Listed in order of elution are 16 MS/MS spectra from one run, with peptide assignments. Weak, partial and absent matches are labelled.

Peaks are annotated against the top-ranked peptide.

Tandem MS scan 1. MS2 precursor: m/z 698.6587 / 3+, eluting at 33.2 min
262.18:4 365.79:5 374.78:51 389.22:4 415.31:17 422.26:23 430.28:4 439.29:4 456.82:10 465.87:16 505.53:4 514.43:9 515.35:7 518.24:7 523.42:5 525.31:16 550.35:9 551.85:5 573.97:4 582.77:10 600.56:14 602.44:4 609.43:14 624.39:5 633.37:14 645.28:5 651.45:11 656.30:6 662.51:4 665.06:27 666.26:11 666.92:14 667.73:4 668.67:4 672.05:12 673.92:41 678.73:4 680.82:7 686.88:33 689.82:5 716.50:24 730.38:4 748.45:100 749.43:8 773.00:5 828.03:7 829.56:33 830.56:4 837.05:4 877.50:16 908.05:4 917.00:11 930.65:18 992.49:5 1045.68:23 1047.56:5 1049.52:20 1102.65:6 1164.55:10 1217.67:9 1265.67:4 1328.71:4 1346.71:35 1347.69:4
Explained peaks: 262.18 -> y2; 374.78 -> y6(2+); 415.31 -> b6(2+); 422.26 -> y3; 439.29 -> y7(2+); 465.87 -> b7(2+); 514.43 -> b8-H2O(2+); 523.42 -> b8(2+); 525.31 -> y9(2+); 550.35 -> y4; 551.85 -> b9(2+); 573.97 -> y10-H2O(2+); 582.77 -> y10(2+); 600.56 -> b10-H2O(2+); 602.44 -> b4; 609.43 -> b10(2+); 624.39 -> y11-H2O(2+); 633.37 -> y11(2+) or y5-H2O; 651.45 -> y5; 665.06 -> b11-H2O(2+); 673.92 -> b11(2+); 689.82 -> y12(2+); 716.50 -> b5; 730.38 -> y6-H2O; 748.45 -> y6; 749.43 -> y6+i; 773.00 -> b13(2+); 828.03 -> b14-H2O(2+); 829.56 -> b6; 830.56 -> b6+i; 837.05 -> b14(2+); 877.50 -> y7; 908.05 -> b15-H2O(2+); 917.00 -> b15(2+); 930.65 -> b7; 992.49 -> y8; 1045.68 -> b8; 1049.52 -> y9; 1102.65 -> b9; 1164.55 -> y10; 1217.67 -> b10; 1265.67 -> y11; 1328.71 -> b11-H2O; 1346.71 -> b11; 1347.69 -> b11+i
Possible identities:
  [TMT6plex]-VGESNLTN[Deamidated]GDEPTQC[Carbamidomethyl]SR [almost certain]
Theoretical neutral mass: 2092.9534 Da
Error: +0.4 ppm
From protein: MMS19 nucleotide excision repair protein homolog (MMS19, Q96T76)
Location: 535-551
Precursor neutral mass: 2092.954 Da

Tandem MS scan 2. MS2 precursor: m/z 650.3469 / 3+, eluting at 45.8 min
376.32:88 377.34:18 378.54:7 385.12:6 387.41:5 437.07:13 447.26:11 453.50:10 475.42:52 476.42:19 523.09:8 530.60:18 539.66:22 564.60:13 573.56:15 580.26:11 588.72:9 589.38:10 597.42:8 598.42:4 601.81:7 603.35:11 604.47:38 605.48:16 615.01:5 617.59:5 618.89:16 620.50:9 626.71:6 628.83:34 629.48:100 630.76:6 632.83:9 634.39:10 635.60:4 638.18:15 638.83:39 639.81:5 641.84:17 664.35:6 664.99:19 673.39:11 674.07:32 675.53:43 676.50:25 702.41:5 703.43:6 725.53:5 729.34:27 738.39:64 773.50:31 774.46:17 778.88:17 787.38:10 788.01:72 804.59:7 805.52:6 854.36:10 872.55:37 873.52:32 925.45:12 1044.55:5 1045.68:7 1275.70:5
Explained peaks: 376.32 -> y1; 377.34 -> y1+i; 453.50 -> y6(2+); 475.42 -> y2; 476.42 -> y2+i; 523.09 -> b8(2+); 539.66 -> y8(2+); 573.56 -> b9(2+); 588.72 -> y9(2+); 604.47 -> y3; 605.48 -> y3+i; 628.83 -> b10-H2O(2+); 638.83 -> y10(2+); 664.35 -> b11-H2O(2+); 675.53 -> y4; 773.50 -> b5; 774.46 -> b5+i; 787.38 -> b13(2+); 804.59 -> y5; 872.55 -> b6; 1044.55 -> b8; 1275.70 -> y10
Possible identities:
  [TMT6plex]-NQDSVVN[Deamidated]GTEAEVK[TMT6plex] [highly likely]
Theoretical neutral mass: 1948.0155 Da
Error: +1.7 ppm
From protein: Striatin (STRN, O43815)
Location: 201-214
Precursor neutral mass: 1948.019 Da

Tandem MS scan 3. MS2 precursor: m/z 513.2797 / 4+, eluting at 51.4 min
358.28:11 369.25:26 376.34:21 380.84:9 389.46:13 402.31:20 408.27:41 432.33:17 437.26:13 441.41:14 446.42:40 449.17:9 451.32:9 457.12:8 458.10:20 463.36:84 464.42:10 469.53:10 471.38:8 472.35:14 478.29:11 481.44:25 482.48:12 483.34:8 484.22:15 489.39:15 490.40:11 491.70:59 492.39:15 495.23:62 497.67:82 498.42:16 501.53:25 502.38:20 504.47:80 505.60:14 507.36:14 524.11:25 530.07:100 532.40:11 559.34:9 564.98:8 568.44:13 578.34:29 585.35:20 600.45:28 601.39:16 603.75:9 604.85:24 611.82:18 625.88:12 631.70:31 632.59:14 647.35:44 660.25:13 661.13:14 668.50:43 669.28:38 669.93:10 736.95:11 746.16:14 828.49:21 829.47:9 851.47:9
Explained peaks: 358.28 -> y1-H2O or y4(2+); 376.34 -> y1; 408.27 -> y9(3+); 463.36 -> y2; 464.42 -> y2+i; 472.35 -> b2; 491.70 -> b11(3+); 530.07 -> b12(3+); 568.44 -> b8(2+); 578.34 -> y3; 600.45 -> b3; 611.82 -> y9(2+); 668.50 -> b10(2+); 736.95 -> b11(2+); 828.49 -> b5; 829.47 -> b5+i
Possible identities:
  [TMT6plex]-LEQIDGHIAEHN[Deamidated]SK[TMT6plex] [almost certain]
Theoretical neutral mass: 2049.0897 Da
Error: +0.0 ppm
From protein: Structural maintenance of chromosomes protein 4 (SMC4, Q9NTJ3)
Location: 1018-1031
Precursor neutral mass: 2049.090 Da

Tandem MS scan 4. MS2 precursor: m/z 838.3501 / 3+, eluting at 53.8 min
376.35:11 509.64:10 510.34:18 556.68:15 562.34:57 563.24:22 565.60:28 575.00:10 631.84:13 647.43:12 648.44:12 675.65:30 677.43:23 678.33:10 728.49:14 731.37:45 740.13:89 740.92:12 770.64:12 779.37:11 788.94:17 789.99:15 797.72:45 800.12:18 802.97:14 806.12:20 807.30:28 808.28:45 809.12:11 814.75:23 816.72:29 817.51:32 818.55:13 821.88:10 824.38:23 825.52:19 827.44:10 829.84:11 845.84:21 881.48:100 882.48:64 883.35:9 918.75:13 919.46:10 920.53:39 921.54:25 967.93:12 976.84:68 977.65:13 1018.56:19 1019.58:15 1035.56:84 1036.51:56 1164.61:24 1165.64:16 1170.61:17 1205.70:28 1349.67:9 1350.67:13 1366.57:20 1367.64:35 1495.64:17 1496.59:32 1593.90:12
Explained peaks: 562.34 -> y4; 563.24 -> y4+i; 631.84 -> y10(2+); 647.43 -> b4; 675.65 -> y11(2+); 677.43 -> y5; 678.33 -> y5+i; 740.13 -> y12(2+); 797.72 -> y13(2+); 824.38 -> y6; 881.48 -> y7; 882.48 -> y7+i; 920.53 -> b6; 921.54 -> b6+i; 976.84 -> b15(2+); 1018.56 -> y8; 1019.58 -> y8+i; 1035.56 -> b7; 1036.51 -> b7+i; 1164.61 -> b8; 1165.64 -> b8+i; 1349.67 -> y11; 1366.57 -> b10; 1495.64 -> b11
Possible identities:
  [TMT6plex]-AGC[Carbamidomethyl]EC[Carbamidomethyl]LN[Deamidated]ESDEHGFDNC[Carbamidomethyl]LR [almost certain]
Theoretical neutral mass: 2512.0256 Da
Error: +1.1 ppm
From protein: Thioredoxin-like protein 1 (TXNL1, O43396)
Location: 133-151
Precursor neutral mass: 2512.028 Da

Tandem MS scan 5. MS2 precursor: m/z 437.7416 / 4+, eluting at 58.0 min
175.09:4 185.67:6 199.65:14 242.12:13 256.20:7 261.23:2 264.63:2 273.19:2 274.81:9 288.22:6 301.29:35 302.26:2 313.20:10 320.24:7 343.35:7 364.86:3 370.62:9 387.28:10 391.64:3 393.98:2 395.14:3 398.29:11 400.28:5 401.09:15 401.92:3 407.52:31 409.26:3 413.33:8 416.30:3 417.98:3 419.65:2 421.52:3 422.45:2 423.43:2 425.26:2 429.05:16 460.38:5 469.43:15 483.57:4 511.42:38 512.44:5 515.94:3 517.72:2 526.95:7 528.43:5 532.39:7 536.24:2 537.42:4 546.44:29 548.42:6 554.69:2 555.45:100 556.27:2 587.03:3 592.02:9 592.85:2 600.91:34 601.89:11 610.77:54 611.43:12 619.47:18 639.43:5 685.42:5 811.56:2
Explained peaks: 175.09 -> y1; 199.65 -> b2(2+); 274.81 -> y4(2+); 288.22 -> y2; 301.29 -> b1; 398.29 -> b2; 401.09 -> y6(2+) or b9(3+); 469.43 -> y7(2+); 511.42 -> b3; 512.44 -> b3+i; 526.95 -> y8(2+); 532.39 -> b8(2+); 546.44 -> y9-H2O(2+); 548.42 -> y4; 555.45 -> y9(2+); 592.02 -> b9-H2O(2+); 600.91 -> b9(2+); 611.43 -> a4; 619.47 -> y10(2+); 639.43 -> b4; 685.42 -> y5; 811.56 -> b6
Possible identities:
  [TMT6plex]-APLQGDHN[Deamidated]HLFIR [highly likely]
Theoretical neutral mass: 1746.9368 Da
Error: +0.3 ppm
From protein: RNA polymerase-associated protein LEO1 (LEO1, Q8WVC0)
Location: 462-474
Precursor neutral mass: 1746.937 Da

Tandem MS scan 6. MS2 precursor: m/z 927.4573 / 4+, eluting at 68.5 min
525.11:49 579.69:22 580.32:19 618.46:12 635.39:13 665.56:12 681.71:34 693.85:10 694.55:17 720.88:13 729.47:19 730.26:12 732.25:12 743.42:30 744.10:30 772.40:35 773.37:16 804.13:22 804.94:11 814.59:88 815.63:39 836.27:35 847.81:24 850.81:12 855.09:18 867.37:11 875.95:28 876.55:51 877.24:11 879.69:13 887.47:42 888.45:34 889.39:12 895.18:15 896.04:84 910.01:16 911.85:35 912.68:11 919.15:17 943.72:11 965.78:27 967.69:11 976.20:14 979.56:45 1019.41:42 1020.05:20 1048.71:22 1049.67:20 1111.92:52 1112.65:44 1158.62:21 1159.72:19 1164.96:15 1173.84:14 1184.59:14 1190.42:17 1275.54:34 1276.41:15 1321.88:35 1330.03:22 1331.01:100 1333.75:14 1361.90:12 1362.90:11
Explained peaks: 525.11 -> y7(2+); 618.46 -> y3; 635.39 -> b5; 665.56 -> b12(2+); 681.71 -> y10(2+); 693.85 -> b13(2+); 743.42 -> b14(2+); 772.40 -> b6; 773.37 -> b6+i; 804.13 -> y13(2+); 814.59 -> y5; 815.63 -> y5+i; 836.27 -> b16(2+); 850.81 -> y24(3+); 879.69 -> b17(2+); 887.47 -> b7; 943.72 -> b18(2+); 1019.41 -> y18(2+); 1048.71 -> y7; 1111.92 -> y20(2+) or y32(3+); 1158.62 -> b10; 1173.84 -> b24(2+); 1275.54 -> y24(2+); 1361.90 -> y10; 1362.90 -> y10+i
Possible identities:
  [TMT6plex]-GSGFGHN[Deamidated]GVDGNGVGQSQAGSGSTPSEPHPVLEK[TMT6plex] [more likely than not]
  [TMT6plex]-GSGFGHNGVDGN[Deamidated]GVGQSQAGSGSTPSEPHPVLEK[TMT6plex] [less likely]
From protein: YTH domain-containing family protein 2 (YTHDF2, Q9Y5A9)
Location: 358-391
Precursor neutral mass: 3705.800 Da

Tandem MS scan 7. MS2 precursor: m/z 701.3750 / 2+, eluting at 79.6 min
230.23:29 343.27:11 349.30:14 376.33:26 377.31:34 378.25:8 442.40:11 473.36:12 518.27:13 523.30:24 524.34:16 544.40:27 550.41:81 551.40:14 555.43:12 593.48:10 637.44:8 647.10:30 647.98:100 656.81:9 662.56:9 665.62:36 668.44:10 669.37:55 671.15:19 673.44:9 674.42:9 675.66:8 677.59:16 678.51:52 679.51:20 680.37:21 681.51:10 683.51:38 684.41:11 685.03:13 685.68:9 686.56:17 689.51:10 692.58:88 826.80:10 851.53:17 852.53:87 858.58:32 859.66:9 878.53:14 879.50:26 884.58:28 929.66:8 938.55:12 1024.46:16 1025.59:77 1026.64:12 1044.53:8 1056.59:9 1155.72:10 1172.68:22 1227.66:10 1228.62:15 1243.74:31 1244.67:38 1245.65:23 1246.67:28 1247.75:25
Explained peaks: 349.30 -> a1; 376.33 -> y1; 377.31 -> b1; 378.25 -> b1+i; 523.30 -> a3; 550.41 -> y3; 551.40 -> b3; 665.62 -> y4; 692.58 -> precursor-H2O(2+); 851.53 -> y5; 852.53 -> b5; 938.55 -> y6; 1025.59 -> y7; 1026.64 -> y7+i
Possible identities:
  [TMT6plex]-FSSWDSSK[TMT6plex] [almost certain]
Theoretical neutral mass: 1400.7342 Da
Error: +0.9 ppm
From protein: WD repeat and HMG-box DNA-binding protein 1 (WDHD1, O75717)
Location: 516-523
Precursor neutral mass: 1400.735 Da

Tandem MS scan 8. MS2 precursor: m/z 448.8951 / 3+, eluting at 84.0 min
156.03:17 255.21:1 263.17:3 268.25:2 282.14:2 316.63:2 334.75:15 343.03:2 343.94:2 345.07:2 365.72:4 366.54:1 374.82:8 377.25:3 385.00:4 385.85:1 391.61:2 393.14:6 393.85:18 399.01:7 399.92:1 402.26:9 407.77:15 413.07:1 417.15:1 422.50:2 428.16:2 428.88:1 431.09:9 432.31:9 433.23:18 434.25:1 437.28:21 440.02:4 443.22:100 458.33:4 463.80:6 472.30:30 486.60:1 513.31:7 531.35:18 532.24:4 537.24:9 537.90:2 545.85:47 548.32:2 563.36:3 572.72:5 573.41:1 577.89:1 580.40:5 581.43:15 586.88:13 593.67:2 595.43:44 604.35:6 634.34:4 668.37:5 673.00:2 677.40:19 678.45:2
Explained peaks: 156.03 -> y1; 334.75 -> y5(2+); 377.25 -> b1; 402.26 -> y3; 407.77 -> b4(2+); 443.22 -> precursor-H2O(3+); 472.30 -> b5(2+); 531.35 -> y4; 532.24 -> y4+i; 537.24 -> b6-NH3(2+) or b6-H2O(2+); 545.85 -> b6(2+); 563.36 -> b2; 595.43 -> b7(2+); 668.37 -> y5; 677.40 -> b3; 678.45 -> b3+i
Possible identities:
  [TMT6plex]-FWNHEFVH [almost certain]
Theoretical neutral mass: 1343.6614 Da
Error: +1.5 ppm
From protein: CCR4-NOT transcription complex subunit 1 (CNOT1, A5YKK6)
Location: 2337-2344
Precursor neutral mass: 1343.663 Da

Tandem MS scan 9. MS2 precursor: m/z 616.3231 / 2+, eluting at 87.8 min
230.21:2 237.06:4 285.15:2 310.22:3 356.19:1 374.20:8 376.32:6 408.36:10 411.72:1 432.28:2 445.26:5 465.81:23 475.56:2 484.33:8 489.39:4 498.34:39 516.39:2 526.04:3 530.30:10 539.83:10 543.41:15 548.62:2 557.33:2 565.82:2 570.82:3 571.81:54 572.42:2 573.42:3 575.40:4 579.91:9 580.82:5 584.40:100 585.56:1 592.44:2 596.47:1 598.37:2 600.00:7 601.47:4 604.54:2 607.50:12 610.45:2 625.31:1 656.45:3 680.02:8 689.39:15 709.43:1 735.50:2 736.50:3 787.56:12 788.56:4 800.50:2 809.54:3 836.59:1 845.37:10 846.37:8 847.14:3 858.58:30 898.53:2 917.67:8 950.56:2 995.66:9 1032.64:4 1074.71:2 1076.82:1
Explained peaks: 237.06 -> y2; 374.20 -> y3; 445.26 -> y4; 498.34 -> b7(2+); 543.41 -> b3; 571.81 -> b8(2+); 607.50 -> precursor-H2O(2+); 656.45 -> b4; 689.39 -> y6; 787.56 -> b5; 788.56 -> b5+i; 858.58 -> b6; 995.66 -> b7
Possible identities:
  [TMT6plex]-VVDLMAHM[Oxidation]A [almost certain]
Theoretical neutral mass: 1230.6304 Da
Error: +1.0 ppm
From protein: Glyceraldehyde-3-phosphate dehydrogenase (GAPDH, P04406)
Location: 324-332
Precursor neutral mass: 1230.632 Da

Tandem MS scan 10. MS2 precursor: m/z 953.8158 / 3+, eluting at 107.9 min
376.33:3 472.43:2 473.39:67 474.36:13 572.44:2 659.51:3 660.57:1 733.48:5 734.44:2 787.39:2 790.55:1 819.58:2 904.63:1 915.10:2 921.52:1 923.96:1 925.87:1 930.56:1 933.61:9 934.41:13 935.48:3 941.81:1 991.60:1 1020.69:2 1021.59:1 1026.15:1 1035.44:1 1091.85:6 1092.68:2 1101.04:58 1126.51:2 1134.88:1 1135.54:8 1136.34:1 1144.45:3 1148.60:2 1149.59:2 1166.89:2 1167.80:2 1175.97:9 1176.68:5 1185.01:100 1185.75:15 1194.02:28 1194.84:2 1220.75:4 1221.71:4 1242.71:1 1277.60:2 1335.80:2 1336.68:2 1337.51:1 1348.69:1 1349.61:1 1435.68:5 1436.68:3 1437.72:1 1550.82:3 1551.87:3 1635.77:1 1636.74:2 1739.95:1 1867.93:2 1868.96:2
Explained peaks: 376.33 -> y1; 473.39 -> y2; 474.36 -> y2+i; 572.44 -> y3; 659.51 -> y4; 660.57 -> y4+i; 733.48 -> b5; 734.44 -> b5+i; 933.61 -> b7; 1020.69 -> b8; 1021.59 -> b8+i; 1101.04 -> b19(2+); 1135.54 -> b20-H2O(2+); 1144.45 -> b20(2+); 1185.01 -> b21-H2O(2+); 1194.02 -> b21(2+); 1220.75 -> b10; 1221.71 -> y9; 1335.80 -> b11; 1336.68 -> b11+i; 1551.87 -> b13; 1739.95 -> b15; 1868.96 -> b16
Possible identities:
  [TMT6plex]-TTSTLSLSAEDSQ[Deamidated]STESNMSVPK[TMT6plex] [about even]
  [TMT6plex]-TTSTLSLSAEDSQSTESNMSVPK[TMT6plex] at M+1 [less likely]
From protein: Sentrin-specific protease 7 (SENP7, Q9BQF6)
Location: 905-927
Precursor neutral mass: 2858.426 Da

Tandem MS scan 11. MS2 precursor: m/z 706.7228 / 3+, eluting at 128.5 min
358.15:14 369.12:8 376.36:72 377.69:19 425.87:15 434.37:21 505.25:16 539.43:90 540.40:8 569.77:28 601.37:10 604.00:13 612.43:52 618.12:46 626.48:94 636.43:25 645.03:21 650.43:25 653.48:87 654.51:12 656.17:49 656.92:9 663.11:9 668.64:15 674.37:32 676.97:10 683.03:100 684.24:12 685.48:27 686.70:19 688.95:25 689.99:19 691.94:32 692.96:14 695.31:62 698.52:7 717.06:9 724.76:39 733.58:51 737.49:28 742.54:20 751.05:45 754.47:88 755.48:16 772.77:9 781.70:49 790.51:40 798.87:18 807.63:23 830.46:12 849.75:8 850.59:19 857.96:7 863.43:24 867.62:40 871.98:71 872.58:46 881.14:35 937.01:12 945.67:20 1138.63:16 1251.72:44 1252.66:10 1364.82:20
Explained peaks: 358.15 -> b3; 376.36 -> y1; 434.37 -> y5(2+); 505.25 -> b4; 539.43 -> y2; 540.40 -> y2+i; 569.77 -> b10(2+); 601.37 -> b5-NH3; 626.48 -> b11(2+); 645.03 -> y9(2+); 653.48 -> y3; 654.51 -> y3+i; 683.03 -> b12(2+); 733.58 -> b13(2+); 737.49 -> y4-NH3; 751.05 -> y11(2+); 754.47 -> y4; 755.48 -> y4+i; 781.70 -> b14-H2O(2+); 790.51 -> b14(2+); 807.63 -> y12(2+); 830.46 -> b7; 849.75 -> y5-H2O; 850.59 -> y5-NH3; 867.62 -> y5; 871.98 -> b15(2+); 881.14 -> y13(2+); 945.67 -> y14(2+); 1138.63 -> b10; 1251.72 -> b11; 1252.66 -> b11+i; 1364.82 -> b12
Possible identities:
  NNEFIVIHNGIITNYK[TMT6plex] [almost certain]
Theoretical neutral mass: 2117.1472 Da
Error: -0.3 ppm
From protein: Glutamine--fructose-6-phosphate aminotransferase [isomerizing] 1 (GFPT1, Q06210)
Location: 115-130
Precursor neutral mass: 2117.147 Da

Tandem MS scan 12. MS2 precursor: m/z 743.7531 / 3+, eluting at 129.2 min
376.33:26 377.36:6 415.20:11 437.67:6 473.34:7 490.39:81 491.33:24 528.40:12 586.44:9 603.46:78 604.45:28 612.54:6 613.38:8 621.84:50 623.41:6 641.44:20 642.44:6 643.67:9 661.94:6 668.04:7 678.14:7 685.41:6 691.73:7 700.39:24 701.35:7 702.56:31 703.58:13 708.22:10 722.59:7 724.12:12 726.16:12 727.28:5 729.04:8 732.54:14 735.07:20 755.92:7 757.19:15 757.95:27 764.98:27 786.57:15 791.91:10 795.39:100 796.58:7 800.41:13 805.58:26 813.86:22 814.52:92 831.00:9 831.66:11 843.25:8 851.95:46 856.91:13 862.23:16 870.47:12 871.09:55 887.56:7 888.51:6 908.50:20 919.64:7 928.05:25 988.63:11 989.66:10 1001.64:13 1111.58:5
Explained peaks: 376.33 -> y1; 377.36 -> y1+i; 415.20 -> b4; 473.34 -> y2-NH3; 490.39 -> y2; 491.33 -> y2+i; 528.40 -> b5; 586.44 -> y3-NH3; 603.46 -> y3; 604.45 -> y3+i; 612.54 -> y9-H2O(2+); 621.84 -> y9(2+); 623.41 -> b6-H2O; 641.44 -> b6; 642.44 -> b6+i; 678.14 -> y10(2+); 685.41 -> y4-NH3; 702.56 -> y4; 703.58 -> y4+i; 795.39 -> y12(2+); 813.86 -> b15(2+); 831.66 -> y5; 851.95 -> y13(2+); 870.47 -> b16(2+); 988.63 -> b9
Possible identities:
  LDGEIIPHIPANQEVLNK[TMT6plex] [almost certain]
Theoretical neutral mass: 2228.2368 Da
Error: +0.3 ppm
From protein: Adenylosuccinate synthetase isozyme 2 (ADSS2, P30520)
Location: 380-397
Precursor neutral mass: 2228.237 Da

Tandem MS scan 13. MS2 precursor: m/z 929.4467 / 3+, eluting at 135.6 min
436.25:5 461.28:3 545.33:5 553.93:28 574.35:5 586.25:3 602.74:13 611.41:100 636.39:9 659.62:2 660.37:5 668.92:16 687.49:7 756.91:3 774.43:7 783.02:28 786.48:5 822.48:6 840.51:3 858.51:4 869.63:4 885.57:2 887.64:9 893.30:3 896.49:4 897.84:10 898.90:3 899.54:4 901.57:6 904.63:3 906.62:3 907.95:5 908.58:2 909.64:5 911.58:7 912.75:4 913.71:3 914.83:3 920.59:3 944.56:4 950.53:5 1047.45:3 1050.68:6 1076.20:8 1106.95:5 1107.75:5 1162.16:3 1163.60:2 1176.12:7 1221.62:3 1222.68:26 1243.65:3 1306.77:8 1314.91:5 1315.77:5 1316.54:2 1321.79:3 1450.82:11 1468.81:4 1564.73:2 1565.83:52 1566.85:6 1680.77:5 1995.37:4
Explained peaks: 436.25 -> y3; 461.28 -> b2; 553.93 -> y9(2+); 574.35 -> b3; 611.41 -> y10(2+); 636.39 -> y5; 668.92 -> y11(2+); 687.49 -> b4; 783.02 -> y13(2+); 822.48 -> y7; 840.51 -> y14(2+); 869.63 -> b6-H2O; 887.64 -> b6; 944.56 -> b7; 1050.68 -> y18(2+); 1076.20 -> b17(2+); 1163.60 -> y20(2+); 1176.12 -> b19(2+); 1221.62 -> y10; 1222.68 -> b9; 1243.65 -> y21(2+); 1306.77 -> b21(2+); 1321.79 -> b10; 1450.82 -> b11; 1564.73 -> y13; 1565.83 -> b12; 1566.85 -> b12+i; 1680.77 -> b13
Possible identities:
  [TMT6plex]-AC[Carbamidomethyl]LISLGYDVEN[Deamidated]DRQGEAEFNR [almost certain]
Theoretical neutral mass: 2785.3180 Da
Error: +0.1 ppm
From protein: Alpha-actinin-4 (ACTN4, O43707)
Location: 792-813
Precursor neutral mass: 2785.318 Da

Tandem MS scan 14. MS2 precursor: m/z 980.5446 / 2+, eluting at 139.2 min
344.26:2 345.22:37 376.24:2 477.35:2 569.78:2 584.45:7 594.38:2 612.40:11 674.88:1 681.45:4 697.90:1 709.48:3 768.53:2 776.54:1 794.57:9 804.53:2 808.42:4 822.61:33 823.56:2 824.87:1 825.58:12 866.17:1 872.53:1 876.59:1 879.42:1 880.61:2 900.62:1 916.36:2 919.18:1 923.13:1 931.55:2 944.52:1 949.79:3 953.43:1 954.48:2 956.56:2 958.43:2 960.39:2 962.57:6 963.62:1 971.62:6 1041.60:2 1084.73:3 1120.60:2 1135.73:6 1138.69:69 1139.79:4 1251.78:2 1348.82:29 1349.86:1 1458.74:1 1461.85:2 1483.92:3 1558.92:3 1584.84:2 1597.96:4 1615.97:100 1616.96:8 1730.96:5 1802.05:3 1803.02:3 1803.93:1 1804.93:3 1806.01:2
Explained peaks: 345.22 -> b1; 376.24 -> y1; 477.35 -> y2; 584.45 -> a4; 594.38 -> b4-H2O; 612.40 -> b4; 709.48 -> b5; 768.53 -> y5; 794.57 -> a6; 804.53 -> b6-H2O; 822.61 -> b6; 823.56 -> b6+i; 825.58 -> y6; 971.62 -> precursor-H2O(2+); 1041.60 -> y8; 1120.60 -> y9-H2O; 1135.73 -> b9; 1138.69 -> y9; 1139.79 -> y9+i; 1348.82 -> y11; 1349.86 -> y11+i; 1461.85 -> y12; 1483.92 -> b13; 1558.92 -> y13; 1584.84 -> b14; 1597.96 -> y14-H2O; 1615.97 -> y14; 1616.96 -> y14+i
Possible identities:
  [TMT6plex]-N[Deamidated]GPLPIPSEGSGFTK[TMT6plex] [highly likely]
Theoretical neutral mass: 1959.0719 Da
Error: +1.4 ppm
From protein: Proteasome adapter and scaffold protein ECM29 (ECPAS, Q5VYK3)
Location: 823-837
Precursor neutral mass: 1959.075 Da

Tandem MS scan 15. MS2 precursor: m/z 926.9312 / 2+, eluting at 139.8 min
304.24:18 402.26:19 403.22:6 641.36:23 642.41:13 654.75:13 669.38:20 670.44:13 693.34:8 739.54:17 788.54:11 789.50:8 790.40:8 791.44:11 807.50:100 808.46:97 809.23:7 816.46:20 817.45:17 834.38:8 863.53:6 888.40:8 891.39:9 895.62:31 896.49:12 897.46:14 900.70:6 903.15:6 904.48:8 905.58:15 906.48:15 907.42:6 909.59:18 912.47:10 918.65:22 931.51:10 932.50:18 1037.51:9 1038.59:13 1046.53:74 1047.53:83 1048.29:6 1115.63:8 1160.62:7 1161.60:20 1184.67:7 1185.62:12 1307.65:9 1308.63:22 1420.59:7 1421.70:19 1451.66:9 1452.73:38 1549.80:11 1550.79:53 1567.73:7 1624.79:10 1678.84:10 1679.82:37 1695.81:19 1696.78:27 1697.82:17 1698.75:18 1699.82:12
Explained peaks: 304.24 -> y2; 402.26 -> b2; 403.22 -> b2+i; 641.36 -> a5; 669.38 -> b5; 693.34 -> y5; 788.54 -> a6; 807.50 -> y6; 816.46 -> b6; 904.48 -> y7-H2O; 931.51 -> b7; 1037.51 -> y8; 1046.53 -> b8; 1160.62 -> b9; 1184.67 -> y9; 1307.65 -> b10; 1420.59 -> b11; 1451.66 -> y12; 1549.80 -> b12; 1678.84 -> b13
Possible identities:
  [TMT6plex]-GDD[Dehydrated]GIFDDNFIEER [highly likely]
Theoretical neutral mass: 1851.8478 Da
Error: +0.0 ppm
From protein: Sorting nexin-3 (SNX3, O60493)
Location: 105-118
Precursor neutral mass: 1851.848 Da

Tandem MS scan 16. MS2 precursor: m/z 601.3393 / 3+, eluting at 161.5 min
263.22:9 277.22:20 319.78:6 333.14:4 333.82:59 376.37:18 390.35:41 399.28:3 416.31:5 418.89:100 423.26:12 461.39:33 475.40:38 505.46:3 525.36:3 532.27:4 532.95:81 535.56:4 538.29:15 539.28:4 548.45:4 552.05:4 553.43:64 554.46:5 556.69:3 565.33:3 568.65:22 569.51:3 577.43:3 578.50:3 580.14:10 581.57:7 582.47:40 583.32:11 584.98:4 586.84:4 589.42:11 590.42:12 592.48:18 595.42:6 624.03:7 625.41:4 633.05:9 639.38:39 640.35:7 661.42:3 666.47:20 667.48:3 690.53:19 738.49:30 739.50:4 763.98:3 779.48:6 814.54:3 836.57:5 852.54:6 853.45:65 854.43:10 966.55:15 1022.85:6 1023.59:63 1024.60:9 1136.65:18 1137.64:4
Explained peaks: 277.22 -> b3(2+); 333.82 -> b4(2+); 390.35 -> b5(2+); 416.31 -> b2; 418.89 -> b6(2+); 423.26 -> y3; 475.40 -> b7(2+); 525.36 -> a3; 532.95 -> b8(2+); 538.29 -> y4; 539.28 -> y4+i; 553.43 -> b3; 554.46 -> b3+i; 568.65 -> y10(2+); 582.47 -> b9(2+); 625.41 -> y11(2+); 633.05 -> b10(2+); 639.38 -> y5; 640.35 -> y5+i; 666.47 -> b4; 667.48 -> b4+i; 690.53 -> b11(2+); 738.49 -> y6; 739.50 -> y6+i; 763.98 -> b12(2+); 779.48 -> b5; 814.54 -> b13(2+); 836.57 -> b6; 853.45 -> y7; 854.43 -> y7+i; 966.55 -> y8; 1023.59 -> y9; 1024.60 -> y9+i; 1136.65 -> y10; 1137.64 -> y10+i
Possible identities:
  [TMT6plex]-VSHLLGIN[Deamidated]VTDFTR [almost certain]
Theoretical neutral mass: 1800.9937 Da
Error: +1.3 ppm
From protein: Myosin-9 (MYH9, P35579)
Location: 374-387
Precursor neutral mass: 1800.996 Da

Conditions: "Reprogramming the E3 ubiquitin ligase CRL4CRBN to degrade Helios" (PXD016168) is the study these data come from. Organism(s): Homo sapiens. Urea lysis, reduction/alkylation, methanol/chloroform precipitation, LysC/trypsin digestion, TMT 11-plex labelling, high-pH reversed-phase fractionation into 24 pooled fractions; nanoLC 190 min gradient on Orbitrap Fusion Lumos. The sample: run type: fraction series; strain: Jurkat; material: cells; health: T-cell acute lymphoblastic leukemia cell line; time: 4 hours; tmt channels: vehicle (DMSO) x3, ALV1 1 µM, ALV2 1 µM; fraction: 21. Enzyme used for proteolysis: trypsin. MS2 spectra: CID, acquired on Orbitrap Fusion Lumos. Fragment m/z values are accurate only to about 0.5.